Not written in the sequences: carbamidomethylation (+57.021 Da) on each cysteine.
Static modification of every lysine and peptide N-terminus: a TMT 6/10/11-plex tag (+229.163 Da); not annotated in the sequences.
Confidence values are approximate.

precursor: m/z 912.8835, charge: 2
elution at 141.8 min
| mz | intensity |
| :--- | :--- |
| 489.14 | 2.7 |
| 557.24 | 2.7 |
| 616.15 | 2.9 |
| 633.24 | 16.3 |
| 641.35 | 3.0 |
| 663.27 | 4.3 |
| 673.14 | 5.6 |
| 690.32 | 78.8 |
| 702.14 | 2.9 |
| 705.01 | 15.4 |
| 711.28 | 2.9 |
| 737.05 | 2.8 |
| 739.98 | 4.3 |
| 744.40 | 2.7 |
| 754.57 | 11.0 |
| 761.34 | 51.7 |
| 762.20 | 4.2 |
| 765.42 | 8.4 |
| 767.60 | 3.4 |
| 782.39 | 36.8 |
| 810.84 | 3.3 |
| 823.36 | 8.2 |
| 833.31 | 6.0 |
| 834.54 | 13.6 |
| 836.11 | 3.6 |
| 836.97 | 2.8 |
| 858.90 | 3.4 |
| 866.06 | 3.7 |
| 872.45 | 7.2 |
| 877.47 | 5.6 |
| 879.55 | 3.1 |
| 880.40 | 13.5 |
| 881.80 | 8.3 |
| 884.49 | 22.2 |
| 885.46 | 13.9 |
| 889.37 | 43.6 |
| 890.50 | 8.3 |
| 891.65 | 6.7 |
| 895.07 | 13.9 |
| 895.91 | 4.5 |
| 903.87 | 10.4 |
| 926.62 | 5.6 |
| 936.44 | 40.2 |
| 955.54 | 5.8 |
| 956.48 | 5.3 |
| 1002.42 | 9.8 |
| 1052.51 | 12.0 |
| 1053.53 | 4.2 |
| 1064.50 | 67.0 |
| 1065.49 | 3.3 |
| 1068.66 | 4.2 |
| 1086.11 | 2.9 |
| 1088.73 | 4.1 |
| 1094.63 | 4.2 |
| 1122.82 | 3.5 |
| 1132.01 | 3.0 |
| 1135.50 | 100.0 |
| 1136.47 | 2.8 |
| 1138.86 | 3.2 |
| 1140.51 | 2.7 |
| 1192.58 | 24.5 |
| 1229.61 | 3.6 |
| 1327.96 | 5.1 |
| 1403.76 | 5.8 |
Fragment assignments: 633.24 (y5) | 690.32 (y6) | 761.34 (y7) | 889.37 (y8) | 1002.42 (y9) | 663.27 (b4) | 823.36 (b5) | 936.44 (b6) | 1064.50 (b7) | 1135.50 (b8) | 1192.58 (b9) | 1403.76 (b11) | 744.40 (y7-NH3) | 872.45 (y8-NH3) | 903.87 (precursor-H2O++) | 762.20 (y7 13C) | 890.50 (y8 13C) | 1065.49 (b7 13C) | 1136.47 (b8 13C)
Sequence: SCGECIQAGPNCGW, firm, 99%
Monoisotopic mass: 1823.7592 Da | Precursor error: -3.7 ppm | Bond coverage: 7 of 13 | Protein's organism: Rattus norvegicus | Observed mass: 1823.752 Da | Specificity: one end was not made by the enzyme | Stretches of unproven order: S1-E4, P10-N11, C12-W14

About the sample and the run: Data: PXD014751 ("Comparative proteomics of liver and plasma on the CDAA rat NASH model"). The sample was obtained from Rattus norvegicus. Rats were fed a choline-deficient L-amino acid-defined (CDAA) diet with cholesterol to induce NASH or a choline-supplemented (CSAA) control diet, and liver and plasma were profiled by TMT proteomics at 12 weeks to find fibrosis-predictive plasma biomarkers. Healthy and diseased animals were distributed equally across TMT plexes, and the results were integrated with liver RNA-Seq and histology. Recorded for this sample: strain: Han Wistar (RjHan:WI); time: 12 weeks on diet; diet: CDAA and CSAA animals mixed in one TMT plex. Enzymatic digestion was performed using trypsin. Spectra were recorded on Orbitrap Fusion Lumos using CID fragmentation. The fragment scans are low resolution (about ±0.5 m/z).